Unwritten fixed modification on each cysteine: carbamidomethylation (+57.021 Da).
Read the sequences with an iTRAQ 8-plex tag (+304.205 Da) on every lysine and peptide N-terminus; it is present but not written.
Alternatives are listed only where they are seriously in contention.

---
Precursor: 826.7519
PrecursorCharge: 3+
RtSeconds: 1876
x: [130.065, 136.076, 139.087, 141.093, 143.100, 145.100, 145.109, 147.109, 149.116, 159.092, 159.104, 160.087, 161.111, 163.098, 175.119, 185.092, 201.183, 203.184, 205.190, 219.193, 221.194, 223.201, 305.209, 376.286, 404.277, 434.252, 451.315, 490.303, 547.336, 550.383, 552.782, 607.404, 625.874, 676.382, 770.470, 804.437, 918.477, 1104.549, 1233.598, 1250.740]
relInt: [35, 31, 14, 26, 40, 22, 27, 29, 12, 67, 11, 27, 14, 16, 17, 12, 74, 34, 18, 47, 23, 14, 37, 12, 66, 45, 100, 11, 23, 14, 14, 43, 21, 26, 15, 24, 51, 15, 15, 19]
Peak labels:
m/z 451.315: y1
m/z 159.092: W immonium
m/z 918.477: b5
m/z 434.252: b1
m/z 607.404: y3
m/z 305.209: whole tag
m/z 136.076: Y immonium
m/z 676.382: b3
m/z 804.437: b4
m/z 547.336: b2
m/z 1104.549: b6
m/z 770.470: y4
m/z 1233.598: b7
m/z 550.383: y2
Assignment: ELEQNWELDCSYGVK
Probability: 99%
Alternatives: none
Molecular formula: C95[13C]14H168N26[15N]2O35S; Mass error: -0.8 ppm; Protein: Twitching motility protein (pilT, B0JN68); Location: 64-78; Taxon: Microcystis aeruginosa; Neutral mass: 2477.234 Da; Order taken from the database: L8-S11

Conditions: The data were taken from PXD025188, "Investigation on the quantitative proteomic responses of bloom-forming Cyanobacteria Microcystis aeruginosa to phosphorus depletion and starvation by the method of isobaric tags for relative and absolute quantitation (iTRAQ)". The sample derives from Microcystis aeruginosa. The sample: strain: FACHB-905; material: cells; medium: BG-11 with varied phosphorus; time: 7 days; mixed conditions: phosphorus 5.4 mg/L (2 replicates), 0.054 mg/L (3 replicates), 0 mg/L (3 replicates); fraction: SCX fraction 5. Digested with trypsin. The peptide ions were fragmented by HCD; the mass spectrometer was Q Exactive HF.